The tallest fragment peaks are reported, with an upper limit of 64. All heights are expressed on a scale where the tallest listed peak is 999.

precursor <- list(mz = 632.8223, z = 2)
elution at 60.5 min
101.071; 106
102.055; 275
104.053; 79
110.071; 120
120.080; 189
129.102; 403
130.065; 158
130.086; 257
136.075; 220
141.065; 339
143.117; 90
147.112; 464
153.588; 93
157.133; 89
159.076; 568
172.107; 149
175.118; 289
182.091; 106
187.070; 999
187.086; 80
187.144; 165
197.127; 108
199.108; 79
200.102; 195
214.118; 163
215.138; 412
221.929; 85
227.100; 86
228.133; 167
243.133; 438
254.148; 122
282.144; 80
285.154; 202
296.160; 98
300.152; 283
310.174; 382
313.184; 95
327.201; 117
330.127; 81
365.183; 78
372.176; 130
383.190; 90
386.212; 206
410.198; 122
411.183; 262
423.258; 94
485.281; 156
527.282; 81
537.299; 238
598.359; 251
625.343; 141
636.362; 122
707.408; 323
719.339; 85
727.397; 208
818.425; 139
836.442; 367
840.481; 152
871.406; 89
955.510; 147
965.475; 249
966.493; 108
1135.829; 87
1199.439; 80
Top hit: GELEEAVNLYK
Estimated confidence: 99%
Other candidates: n/a
Mods: none
Chemical formula: C56H89N13O20
Precursor error: -3.7 ppm
Explained intensity: 60%
Bond coverage: 9 of 10
From protein: Tetratricopeptide repeat protein (NITMOv2_0946, A0A0K2G8W4)
Organism: Nitrospira moscoviensis
Precursor neutral mass: 1263.630 Da
Order not shown by the fragments: G1-E2
Peak labels:
101.071; 106 = n/a
102.055; 275 = E immonium
104.053; 79 = n/a
110.071; 120 = n/a
120.080; 189 = n/a
129.102; 403 = y1-H2O+
130.065; 158 = n/a
130.086; 257 = y1-NH3+
136.075; 220 = Y immonium
141.065; 339 = n/a
143.117; 90 = n/a
147.112; 464 = y1+
153.588; 93 = n/a
157.133; 89 = n/a
159.076; 568 = a2+
172.107; 149 = n/a
175.118; 289 = n/a
182.091; 106 = n/a
187.070; 999 = b2+
187.086; 80 = n/a
187.144; 165 = n/a
197.127; 108 = n/a
199.108; 79 = n/a
200.102; 195 = n/a
214.118; 163 = int VN
215.138; 412 = int EL-CO
221.929; 85 = n/a
227.100; 86 = n/a
228.133; 167 = int NL
243.133; 438 = int EL
254.148; 122 = n/a
282.144; 80 = b3-H2O+
285.154; 202 = int AVN
296.160; 98 = n/a
300.152; 283 = b3+
310.174; 382 = y2+
313.184; 95 = n/a
327.201; 117 = int VNL
330.127; 81 = int EEA
365.183; 78 = n/a
372.176; 130 = int ELE
383.190; 90 = n/a
386.212; 206 = n/a
410.198; 122 = n/a
411.183; 262 = b4-H2O+
423.258; 94 = y3+
485.281; 156 = n/a
527.282; 81 = n/a
537.299; 238 = y4+
598.359; 251 = n/a
625.343; 141 = n/a
636.362; 122 = y5+
707.408; 323 = y6+
719.339; 85 = n/a
727.397; 208 = n/a
818.425; 139 = y7-H2O+
836.442; 367 = y7+
840.481; 152 = n/a
871.406; 89 = n/a
955.510; 147 = n/a
965.475; 249 = y8+
966.493; 108 = n/a
1135.829; 87 = n/a
1199.439; 80 = n/a

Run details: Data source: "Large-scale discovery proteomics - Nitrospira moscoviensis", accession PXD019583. The sample derives from Nitrospira moscoviensis. The enzyme used for digestion was trypsin. For these measurements the instrument was Q Exactive.